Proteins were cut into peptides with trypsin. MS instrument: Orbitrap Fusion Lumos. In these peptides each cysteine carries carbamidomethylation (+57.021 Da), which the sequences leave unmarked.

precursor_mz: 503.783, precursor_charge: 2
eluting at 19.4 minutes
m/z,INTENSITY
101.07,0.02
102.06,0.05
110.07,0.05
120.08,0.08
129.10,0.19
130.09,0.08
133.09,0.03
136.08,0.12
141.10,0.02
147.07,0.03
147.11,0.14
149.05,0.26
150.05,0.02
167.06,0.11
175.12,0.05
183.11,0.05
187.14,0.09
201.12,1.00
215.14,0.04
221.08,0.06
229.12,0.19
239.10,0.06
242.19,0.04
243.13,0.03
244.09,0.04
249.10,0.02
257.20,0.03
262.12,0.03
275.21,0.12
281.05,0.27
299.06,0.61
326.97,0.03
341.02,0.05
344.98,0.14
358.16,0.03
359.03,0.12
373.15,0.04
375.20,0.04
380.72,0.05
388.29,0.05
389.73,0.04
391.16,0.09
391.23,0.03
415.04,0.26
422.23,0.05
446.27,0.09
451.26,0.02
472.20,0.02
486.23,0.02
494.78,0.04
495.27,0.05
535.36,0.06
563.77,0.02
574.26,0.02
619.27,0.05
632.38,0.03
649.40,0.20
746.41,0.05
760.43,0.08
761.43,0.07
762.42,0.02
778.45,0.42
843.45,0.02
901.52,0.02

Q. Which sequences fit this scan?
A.
  DLQ(deam)NFLKK, 99%

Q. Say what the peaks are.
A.
y1: 147.11
y2: 275.21
y3: 388.29
y4: 535.36
y5: 649.40
y6: 778.45
y6++: 389.73
y7++: 446.27
b2: 229.12
b3: 358.16
b4: 472.20
b5: 619.27
y1-H2O: 129.10
y1-NH3: 130.09
y2-H2O: 257.20
y5-NH3: 632.38
a2: 201.12
precursor-H2O++: 494.78
precursor-NH3++: 495.27
int. LQ(deam)-CO: 215.14
int. LK: 242.19
int. LQ(deam): 243.13
int. Q(deam)N: 244.09
int. NF: 262.12
int. NFL: 375.20
int. Q(deam)NF: 391.16
imm(F): 120.08

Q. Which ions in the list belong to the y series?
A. y1, y2, y3, y4, y5, y6 and y7.

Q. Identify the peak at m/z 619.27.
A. The peak at m/z 619.27 belongs to b5, i.e. the first 5 residues (DLQNF), charge 1+.

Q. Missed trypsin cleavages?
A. Missed cleavages: 1; C-terminal to K7.